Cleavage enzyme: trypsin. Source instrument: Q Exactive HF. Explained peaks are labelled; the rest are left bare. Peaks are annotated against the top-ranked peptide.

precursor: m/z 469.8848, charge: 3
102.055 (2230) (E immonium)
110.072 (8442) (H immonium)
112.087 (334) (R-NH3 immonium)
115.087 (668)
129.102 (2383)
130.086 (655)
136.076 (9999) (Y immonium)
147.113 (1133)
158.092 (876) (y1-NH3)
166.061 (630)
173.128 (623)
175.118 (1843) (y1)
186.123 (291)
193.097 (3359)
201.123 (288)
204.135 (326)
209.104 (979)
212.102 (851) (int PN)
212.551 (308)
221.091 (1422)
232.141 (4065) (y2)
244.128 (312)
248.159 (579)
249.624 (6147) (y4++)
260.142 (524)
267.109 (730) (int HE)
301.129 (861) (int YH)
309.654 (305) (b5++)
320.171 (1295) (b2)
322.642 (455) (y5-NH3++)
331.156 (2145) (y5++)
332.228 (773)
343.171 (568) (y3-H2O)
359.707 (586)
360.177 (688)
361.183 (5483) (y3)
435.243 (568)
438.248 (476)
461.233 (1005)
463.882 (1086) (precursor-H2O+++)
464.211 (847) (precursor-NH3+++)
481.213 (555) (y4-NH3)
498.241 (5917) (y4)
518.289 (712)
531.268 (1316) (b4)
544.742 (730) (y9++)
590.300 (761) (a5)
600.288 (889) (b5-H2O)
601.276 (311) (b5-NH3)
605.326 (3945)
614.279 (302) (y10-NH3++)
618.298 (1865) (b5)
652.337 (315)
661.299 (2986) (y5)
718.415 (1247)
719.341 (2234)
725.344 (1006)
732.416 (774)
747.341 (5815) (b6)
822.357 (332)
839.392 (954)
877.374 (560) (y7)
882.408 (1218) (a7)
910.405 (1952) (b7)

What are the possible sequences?
YRPNSEYHEGR
Conf.: secure, 99%

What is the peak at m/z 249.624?
The peak at m/z 249.624 comes from y4++, that is, the last 4 residues (HEGR), charge 2+.